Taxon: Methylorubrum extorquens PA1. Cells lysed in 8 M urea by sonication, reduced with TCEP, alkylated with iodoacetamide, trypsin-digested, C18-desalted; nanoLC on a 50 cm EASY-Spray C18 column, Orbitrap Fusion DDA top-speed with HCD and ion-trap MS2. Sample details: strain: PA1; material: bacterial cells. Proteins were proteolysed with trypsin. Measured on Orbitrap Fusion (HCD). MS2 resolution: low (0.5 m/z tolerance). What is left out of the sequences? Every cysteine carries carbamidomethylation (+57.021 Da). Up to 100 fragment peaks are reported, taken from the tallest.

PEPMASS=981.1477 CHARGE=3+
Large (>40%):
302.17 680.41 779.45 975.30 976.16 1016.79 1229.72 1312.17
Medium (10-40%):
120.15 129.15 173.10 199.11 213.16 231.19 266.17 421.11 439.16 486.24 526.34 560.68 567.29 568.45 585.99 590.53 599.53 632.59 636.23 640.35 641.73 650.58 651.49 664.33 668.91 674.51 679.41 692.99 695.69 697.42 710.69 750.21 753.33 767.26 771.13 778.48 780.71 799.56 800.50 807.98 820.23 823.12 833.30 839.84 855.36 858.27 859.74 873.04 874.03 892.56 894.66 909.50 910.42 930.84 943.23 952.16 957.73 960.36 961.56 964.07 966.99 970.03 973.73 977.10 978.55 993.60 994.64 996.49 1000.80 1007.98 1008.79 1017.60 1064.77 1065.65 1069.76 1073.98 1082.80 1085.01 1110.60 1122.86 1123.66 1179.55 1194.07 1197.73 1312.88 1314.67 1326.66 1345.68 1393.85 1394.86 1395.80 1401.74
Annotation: 302.17 is y3, 439.16 is y4, 567.29 is y5, 680.41 is y6, 779.45 is y7, 892.56 is y8, 993.60 is y9, 1064.77 is y10, 640.35 is y12^2, 668.91 is y13^2, 1393.85 is y14, 697.42 is y14^2, 771.13 is y15^2, 799.56 is y16^2, 873.04 is y17^2, 973.73 is y19^2, 1082.80 is y21^2, 173.10 is b2, 679.41 is b7, 778.48 is b8, 909.50 is b9, 996.49 is b10, 1110.60 is b11, 599.53 is b12^2, 1401.74 is b14, 1326.66 is b13-H2O, 1016.79 is y20^2 or b21-H2O^2, 120.15 is immonium F, 1065.65 is y10 13C
Plausible peptides: {"DGAQLGHVMSNSFGFGGTNATLVLKHPDA": "high"}
Precursor error: +0.8 ppm
Backbone bonds with an ion: 20 of 28
Order not fixed by the main ion series: D1-G2, A3-H7, T18-N19, P27-A29